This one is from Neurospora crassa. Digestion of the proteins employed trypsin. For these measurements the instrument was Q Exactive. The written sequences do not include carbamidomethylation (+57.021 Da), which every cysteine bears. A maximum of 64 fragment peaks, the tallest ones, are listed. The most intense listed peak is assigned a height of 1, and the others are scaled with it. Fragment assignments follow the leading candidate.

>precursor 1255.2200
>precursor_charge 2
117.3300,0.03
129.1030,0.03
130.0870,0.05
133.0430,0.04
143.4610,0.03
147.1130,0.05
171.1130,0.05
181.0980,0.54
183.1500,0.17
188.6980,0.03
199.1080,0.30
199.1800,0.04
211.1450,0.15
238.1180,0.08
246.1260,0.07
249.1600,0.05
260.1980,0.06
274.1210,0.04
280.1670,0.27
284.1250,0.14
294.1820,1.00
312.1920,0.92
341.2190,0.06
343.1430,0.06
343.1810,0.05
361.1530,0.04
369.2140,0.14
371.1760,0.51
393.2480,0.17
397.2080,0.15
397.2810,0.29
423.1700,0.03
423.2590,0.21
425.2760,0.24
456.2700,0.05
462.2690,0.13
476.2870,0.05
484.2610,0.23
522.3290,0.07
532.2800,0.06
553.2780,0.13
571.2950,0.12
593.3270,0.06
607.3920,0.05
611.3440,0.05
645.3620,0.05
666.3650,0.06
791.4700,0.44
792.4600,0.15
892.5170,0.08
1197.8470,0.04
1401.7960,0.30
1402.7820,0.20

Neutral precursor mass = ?
2508.425 Da; that is (m/z − 1.00728) times 2.

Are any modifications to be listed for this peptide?
No, nothing to report.

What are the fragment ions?
147.1130,y1 +K
260.1980,y2 +L
423.2590,y3 +Y
791.4700,y7
892.5170,y8 +T
1401.7960,y13
199.1080,b2 +PT
312.1920,b3 +L
425.2760,b4 +L
522.3290,b5 +P
129.1030,y1-H2O
130.0870,y1-NH3
792.4600,y15-H2O++
181.0980,b2-H2O
294.1820,b3-H2O
171.1130,a2
397.2810,a4
183.1500,int(LP-CO)
211.1450,int(LP)
246.1260,int(LC-CO)
274.1210,int(LC)
284.1250,int(PAD)
343.1430,int(CIS-H2O)
361.1530,int(CIS)
369.2140,int(SLPA)
371.1760,int(PLC)
397.2080,int(LPAD)
484.2610,int(LPLC)
532.2800,int(PSAIY)
571.2950,int(PLCIS)
611.3440,int(PADLLT)
645.3620,int(PSAIYL)
133.0430,imm(C(cam))

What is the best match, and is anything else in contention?
PTLLPLCISLPADLLTPSAIYLK
Chance of being right: 99%
Competing matches: none

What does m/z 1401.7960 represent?
m/z 1401.7960 is assigned as y13, that is, the last 13 residues (PADLLTPSAIYLK), charge 1+.

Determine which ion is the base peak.
For m/z 294.1820, the assignment is b3-H2O: the first 3 residues (PTL), charge 1+ after loss of water.

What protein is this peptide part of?
Anthranilate synthase component I (trp-2, F5HB18), residues 33 to 55.

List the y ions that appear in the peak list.
y1, y2, y3, y7, y8 and y13.